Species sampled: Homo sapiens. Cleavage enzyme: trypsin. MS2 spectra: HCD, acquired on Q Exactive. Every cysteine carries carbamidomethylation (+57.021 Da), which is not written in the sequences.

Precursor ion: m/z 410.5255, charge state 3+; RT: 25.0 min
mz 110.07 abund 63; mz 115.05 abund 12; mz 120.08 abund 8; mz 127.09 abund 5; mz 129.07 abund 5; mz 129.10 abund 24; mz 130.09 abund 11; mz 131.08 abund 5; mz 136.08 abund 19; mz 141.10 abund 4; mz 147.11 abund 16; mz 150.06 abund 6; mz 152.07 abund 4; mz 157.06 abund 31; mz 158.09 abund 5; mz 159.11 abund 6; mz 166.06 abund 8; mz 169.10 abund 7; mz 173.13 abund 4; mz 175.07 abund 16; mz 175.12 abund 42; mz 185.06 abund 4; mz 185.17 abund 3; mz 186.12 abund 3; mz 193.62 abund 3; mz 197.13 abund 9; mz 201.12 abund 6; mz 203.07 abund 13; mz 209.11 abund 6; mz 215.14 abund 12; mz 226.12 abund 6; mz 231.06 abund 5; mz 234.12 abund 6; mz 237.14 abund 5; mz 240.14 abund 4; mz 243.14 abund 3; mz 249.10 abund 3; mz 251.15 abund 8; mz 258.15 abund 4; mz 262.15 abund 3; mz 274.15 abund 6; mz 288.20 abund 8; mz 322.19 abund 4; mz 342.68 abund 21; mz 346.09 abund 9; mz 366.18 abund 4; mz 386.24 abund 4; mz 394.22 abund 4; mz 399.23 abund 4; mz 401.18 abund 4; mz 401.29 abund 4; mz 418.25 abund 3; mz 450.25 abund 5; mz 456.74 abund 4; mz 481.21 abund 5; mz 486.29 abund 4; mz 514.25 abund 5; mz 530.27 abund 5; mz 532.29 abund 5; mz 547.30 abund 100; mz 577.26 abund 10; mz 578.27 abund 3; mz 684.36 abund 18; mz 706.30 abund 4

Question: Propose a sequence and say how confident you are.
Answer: SDDDIHPQFR (0.99)

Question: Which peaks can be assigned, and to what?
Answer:
immonium H: 110.07
immonium F: 120.08
y1-NH3: 158.09
a2: 175.07
y1: 175.12
b2-H2O: 185.06
b2: 203.07
PQ internal: 226.12
DD internal: 231.06
IH internal: 251.15
y4²⁺: 274.15
y2: 322.19
y5²⁺: 342.68
DDD internal: 346.09
DIH internal: 366.18
y6²⁺: 399.23
y3: 450.25
y7²⁺: 456.74
DDIH internal: 481.21
y8²⁺: 514.25
y4-NH3: 530.27
y4: 547.30
y5: 684.36